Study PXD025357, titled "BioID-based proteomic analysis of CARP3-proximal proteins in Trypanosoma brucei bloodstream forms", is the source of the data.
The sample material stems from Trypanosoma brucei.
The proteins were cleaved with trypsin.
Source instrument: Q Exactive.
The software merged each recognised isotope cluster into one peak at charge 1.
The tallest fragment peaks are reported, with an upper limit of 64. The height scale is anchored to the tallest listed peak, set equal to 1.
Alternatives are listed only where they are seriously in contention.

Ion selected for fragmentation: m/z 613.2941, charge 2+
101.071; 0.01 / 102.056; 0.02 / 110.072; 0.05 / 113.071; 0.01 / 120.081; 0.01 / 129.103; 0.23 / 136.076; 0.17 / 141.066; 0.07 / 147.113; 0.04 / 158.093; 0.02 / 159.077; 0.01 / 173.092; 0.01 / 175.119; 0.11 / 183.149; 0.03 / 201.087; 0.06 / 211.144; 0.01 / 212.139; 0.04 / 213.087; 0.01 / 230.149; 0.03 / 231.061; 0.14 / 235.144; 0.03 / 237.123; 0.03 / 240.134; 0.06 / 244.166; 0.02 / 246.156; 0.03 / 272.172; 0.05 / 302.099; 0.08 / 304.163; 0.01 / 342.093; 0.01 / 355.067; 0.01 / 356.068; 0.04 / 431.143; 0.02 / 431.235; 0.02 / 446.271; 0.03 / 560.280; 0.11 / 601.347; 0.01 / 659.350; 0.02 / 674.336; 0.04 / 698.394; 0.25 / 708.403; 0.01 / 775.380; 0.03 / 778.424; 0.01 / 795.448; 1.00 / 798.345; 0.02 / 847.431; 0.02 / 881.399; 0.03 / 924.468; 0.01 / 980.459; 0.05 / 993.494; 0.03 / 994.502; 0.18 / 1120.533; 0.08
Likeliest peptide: N[+0.9840]DAEPPAVQQR (confidence 98%)
PTMs: deamidation on N1
Formula: C50H80N16O20
Monoisotopic mass: 1224.5735 Da
Intensity explained: 51%
Backbone bonds with an ion: 7 of 10
Neutral mass: 1224.574 Da
Stretches of unproven order: N1-D2, A7-V8
Explained peaks: 101.071: imm. Q | 102.056: imm. E | 158.093: y1-NH3 | 173.092: internal-AE-CO | 175.119: y1 | 201.087: internal-AE | 231.061: b2 | 302.099: b3 | 431.143: b4 | 431.235: y3 | 601.347: y5 | 698.394: y6 | 778.424: y7-NH3 | 795.448: y7